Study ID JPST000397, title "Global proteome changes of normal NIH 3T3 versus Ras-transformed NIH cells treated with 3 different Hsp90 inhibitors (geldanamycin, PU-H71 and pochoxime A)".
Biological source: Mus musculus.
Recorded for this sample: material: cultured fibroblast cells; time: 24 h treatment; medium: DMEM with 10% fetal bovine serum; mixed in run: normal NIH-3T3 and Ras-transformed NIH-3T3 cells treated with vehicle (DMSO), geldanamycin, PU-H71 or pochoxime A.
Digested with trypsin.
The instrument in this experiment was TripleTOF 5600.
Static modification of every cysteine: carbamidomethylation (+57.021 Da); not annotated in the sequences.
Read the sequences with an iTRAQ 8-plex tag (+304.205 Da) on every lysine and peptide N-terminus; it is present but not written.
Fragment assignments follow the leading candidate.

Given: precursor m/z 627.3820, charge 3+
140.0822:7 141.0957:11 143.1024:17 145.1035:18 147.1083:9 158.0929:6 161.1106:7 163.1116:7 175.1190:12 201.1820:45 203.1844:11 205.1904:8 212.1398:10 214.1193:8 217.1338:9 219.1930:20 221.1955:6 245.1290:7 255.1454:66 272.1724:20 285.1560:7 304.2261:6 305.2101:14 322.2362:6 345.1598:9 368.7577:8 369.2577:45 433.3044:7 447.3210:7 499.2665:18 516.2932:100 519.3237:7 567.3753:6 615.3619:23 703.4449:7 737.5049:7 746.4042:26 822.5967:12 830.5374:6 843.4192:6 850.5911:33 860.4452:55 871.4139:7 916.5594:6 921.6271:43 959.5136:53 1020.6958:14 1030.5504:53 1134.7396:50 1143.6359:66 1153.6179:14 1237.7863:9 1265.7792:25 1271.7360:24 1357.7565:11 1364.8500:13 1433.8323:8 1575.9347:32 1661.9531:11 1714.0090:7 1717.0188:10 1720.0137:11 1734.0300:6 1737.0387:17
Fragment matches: y(1) +R = 175.12; y(2) +P = 272.17; y(4) +PF = 516.29; y(5) +V = 615.36; y(6) +M = 746.40; y(7) +N = 860.45; y(8) +V = 959.51; y(9) +A = 1030.55; y(10) +L = 1143.64; b(1) +K = 737.50; b(1)²⁺ = 369.26; b(2) +L = 850.59; b(3) +A = 921.63; b(4) +V = 1020.70; b(5) +N = 1134.74; b(6) +M = 1265.78; b(7) +V = 1364.85; y(1)-NH3 = 158.09; y(2)-NH3 = 255.15; y(4)-NH3 = 499.27; y(7)-NH3 = 843.42; a(2) = 822.60; a(6) = 1237.79; int VN = 214.12; int PF-CO = 217.13; int PF = 245.13; int AVN = 285.16; int VNM = 345.16; intact tag = 305.21
Hits:
1. KLAVNMVPFPR	99%
Theoretical neutral mass: 1879.1327 Da
Mass error: -4.5 ppm
Explained intensity: 67%
Observed mass: 1879.124 Da